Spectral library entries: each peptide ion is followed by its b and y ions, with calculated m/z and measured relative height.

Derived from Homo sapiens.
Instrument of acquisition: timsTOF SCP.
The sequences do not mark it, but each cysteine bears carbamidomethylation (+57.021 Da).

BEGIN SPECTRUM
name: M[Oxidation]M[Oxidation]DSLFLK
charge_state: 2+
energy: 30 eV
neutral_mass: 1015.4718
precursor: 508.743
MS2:
	260.197,67 (y2)
	407.265,66 (y3)
	410.105,62 (b3)
	497.137,68 (b4)
	520.349,49 (y4)
	607.381,100 (y5)
	610.221,52 (b5)
	722.408,100 (y6)
	757.290,38 (b6)
	869.444,32 (y7)
	870.374,48 (b7)
END SPECTRUM

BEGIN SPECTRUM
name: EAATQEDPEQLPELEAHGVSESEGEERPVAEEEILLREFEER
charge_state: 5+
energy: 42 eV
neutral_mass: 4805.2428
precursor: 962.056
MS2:
	272.124,66 (b3)
	304.162,97 (y2)
	355.161,29 (y5(2+))
	373.172,68 (b4)
	501.230,100 (b5)
	630.273,47 (b6)
	745.300,100 (b7)
END SPECTRUM

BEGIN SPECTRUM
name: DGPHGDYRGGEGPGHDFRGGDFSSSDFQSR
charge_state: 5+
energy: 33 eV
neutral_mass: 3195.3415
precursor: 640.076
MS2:
	262.151,46 (y2)
	370.172,35 (y6(2+))
	390.210,24 (y3)
	407.167,31 (b4)
	464.189,24 (b5)
	478.204,50 (b9(2+))
	530.738,47 (y9(2+))
	537.278,100 (y4)
	571.237,20 (b11(2+))
	579.216,46 (b6)
	588.252,22 (y10(2+))
	599.747,58 (b12(2+))
	616.763,4 (y11(2+))
	645.273,34 (y12(2+))
	648.274,21 (b13(2+))
	652.305,65 (y5)
	676.784,40 (b14(2+))
	723.324,34 (y13(2+))
	739.337,41 (y6)
	742.279,20 (b7)
	796.858,43 (y14(2+))
	802.827,30 (b16(2+))
	826.369,36 (y7)
	854.372,42 (y15(2+))
	876.362,20 (b17(2+))
	898.380,3 (b8)
	913.401,40 (y8)
	922.901,36 (y16(2+))
	951.412,25 (y17(2+))
	954.412,21 (b18(2+))
	999.938,8 (y18(2+))
	1011.433,16 (b20(2+))
	1060.469,23 (y9)
	1068.947,35 (b21(2+))
	1142.481,17 (b22(2+))
	1295.540,17 (b13)
END SPECTRUM

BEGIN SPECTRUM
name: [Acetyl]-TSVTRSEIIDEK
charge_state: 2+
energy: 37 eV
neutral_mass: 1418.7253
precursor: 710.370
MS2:
	276.155,82 (y2)
	391.182,95 (y3)
	504.266,78 (y4)
	587.315,93 (b5)
	617.350,47 (y5)
	674.347,56 (b6)
	746.393,9 (y6)
	803.389,100 (b7)
	916.473,64 (b8)
	1029.557,60 (b9)
	1090.574,68 (y9)
	1144.584,56 (b10)
	1273.627,43 (b11)
END SPECTRUM